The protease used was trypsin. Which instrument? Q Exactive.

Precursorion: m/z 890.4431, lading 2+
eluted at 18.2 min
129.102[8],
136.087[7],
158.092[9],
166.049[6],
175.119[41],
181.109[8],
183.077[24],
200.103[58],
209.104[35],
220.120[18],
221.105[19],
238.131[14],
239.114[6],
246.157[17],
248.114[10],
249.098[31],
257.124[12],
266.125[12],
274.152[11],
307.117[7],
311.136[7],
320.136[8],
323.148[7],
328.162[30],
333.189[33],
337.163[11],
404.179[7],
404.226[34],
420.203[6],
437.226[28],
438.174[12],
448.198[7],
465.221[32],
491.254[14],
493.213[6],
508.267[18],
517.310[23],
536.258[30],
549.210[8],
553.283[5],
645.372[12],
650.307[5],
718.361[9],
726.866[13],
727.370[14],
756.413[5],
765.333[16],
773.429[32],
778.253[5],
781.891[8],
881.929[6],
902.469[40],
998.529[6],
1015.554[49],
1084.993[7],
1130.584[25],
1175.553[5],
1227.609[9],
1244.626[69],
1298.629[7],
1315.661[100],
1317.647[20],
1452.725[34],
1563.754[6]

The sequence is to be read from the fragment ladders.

The neutral mass of the precursor (m/z 890.4431, 2+) is 1778.872 Da.

y fragments, read from the C-terminus, starting with one water and one proton (19.018):
y1 175.119: +156.101 = R
y2 246.157: +71.038 = A
y3 333.189: +87.032 = S
y4 404.226: +71.037 = A
y5 517.310: +113.084 = L/I
y6 645.372: +128.062 = Q
y7 773.429: +128.057 = Q
y8 902.469: +129.040 = E
y9 1015.554: +113.085 = L/I
y10 1130.584: +115.030 = D
y11 1244.626: +114.042 = N
y12 1315.661: +71.035 = A
y13 1452.725: +137.064 = H
Delta mass, final y ion to intact peptide (MH+): 327.15 = a stretch that the mass alone does not identify

b ions: N-terminus first, starting mass one proton (1.007):
b2 200.103: +199.096 = a gap, perhaps A + Q
b3 328.162: +128.059 = Q
b4 465.221: +137.059 = H
b5 536.258: +71.037 = A
b6 650.307: +114.049 = N
b7 765.333: +115.026 = D

What the steps support is [199.096]QHANDLEQQLASAR; they leave the rest open. Read L as L or I.

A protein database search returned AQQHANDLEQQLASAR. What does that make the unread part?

AQ weighs 199.096, for the gap of 199.096.
Its calculated mass is 1778.866 Da, and the precursor gives 1778.872.

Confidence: 99%
Matched peaks: y12 = 1315.661, y11 = 1244.626, b2 = 200.103, y9 = 1015.554, y1 = 175.119, y8 = 902.469, int. HA = 209.104, y4 = 404.226, y13 = 1452.725, y3 = 333.189, b4 = 465.221, y7 = 773.429, b5 = 536.258, b3 = 328.162, a4 = 437.226, y10 = 1130.584, b2-17 = 183.077, y5 = 517.310, a5 = 508.267, y2 = 246.157, b7 = 765.333, int. QH-28 = 238.131, y13(2+) isotope = 727.370, y13(2+) = 726.866, int. QH = 266.125, y6 = 645.372, int. QQ = 257.124, int. HAND = 438.174, int. QHA = 337.163, y1-17 = 158.092, y11-17 = 1227.609, int. HA-28 = 181.109, y14-18(2+) = 781.891, b4-17 = 448.198, y12-17 = 1298.629, int. HAN = 323.148, b3-17 = 311.136, y14-17 = 1563.754, parent-17(2+) = 881.929, y9-17 = 998.529, b6 = 650.307